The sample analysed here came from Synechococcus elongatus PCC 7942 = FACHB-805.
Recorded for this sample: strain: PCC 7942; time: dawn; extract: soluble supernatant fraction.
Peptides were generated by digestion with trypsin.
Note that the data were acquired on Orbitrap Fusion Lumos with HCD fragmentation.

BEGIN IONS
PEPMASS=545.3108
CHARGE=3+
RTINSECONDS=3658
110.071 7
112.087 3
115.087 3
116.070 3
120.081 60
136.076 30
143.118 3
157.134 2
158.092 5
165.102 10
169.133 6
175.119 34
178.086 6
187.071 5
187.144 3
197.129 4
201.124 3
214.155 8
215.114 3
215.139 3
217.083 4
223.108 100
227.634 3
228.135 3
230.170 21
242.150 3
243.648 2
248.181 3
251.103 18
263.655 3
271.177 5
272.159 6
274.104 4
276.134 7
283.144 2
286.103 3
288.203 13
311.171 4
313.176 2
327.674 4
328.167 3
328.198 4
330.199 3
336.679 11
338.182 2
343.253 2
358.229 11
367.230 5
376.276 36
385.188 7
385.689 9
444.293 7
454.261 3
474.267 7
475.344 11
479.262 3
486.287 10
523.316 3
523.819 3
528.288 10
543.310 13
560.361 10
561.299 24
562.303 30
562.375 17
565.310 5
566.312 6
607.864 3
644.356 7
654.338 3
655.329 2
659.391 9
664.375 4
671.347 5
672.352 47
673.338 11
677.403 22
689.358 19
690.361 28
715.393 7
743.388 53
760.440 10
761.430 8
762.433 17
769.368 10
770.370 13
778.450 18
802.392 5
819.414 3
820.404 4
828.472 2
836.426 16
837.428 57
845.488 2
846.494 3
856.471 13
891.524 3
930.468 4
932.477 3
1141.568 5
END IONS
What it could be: {"[TMT6plex]-QQGEALTDSVK[TMT6plex]": "99%"}
PTMs: a TMT 6/10/11-plex tag on the N-terminus and a TMT 6/10/11-plex tag on K11; Monoisotopic mass: 1632.9088 Da; Mass error: +1.1 ppm; Explained intensity: 31%; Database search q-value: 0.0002; Protein: Methionine--tRNA ligase (metG, Q31P47); Location: 391-401; Order taken from the database: none
Interpreted peaks:
  376.276 y1
  475.344 y2
  562.375 y3
  677.403 y4
  778.450 y5
  358.229 b1
  486.287 b2
  543.310 b3
  672.352 b4
  743.388 b5
  856.471 b6
  659.391 y4-H2O
  330.199 y4-H2O^2
  760.440 y5-H2O
  761.430 y5-NH3
  566.312 y9-NH3^2
  654.338 b4-H2O
  655.329 b4-NH3
  1141.568 b9-H2O
  644.356 a4
  715.393 a5
  828.472 a6
  230.170 whole tag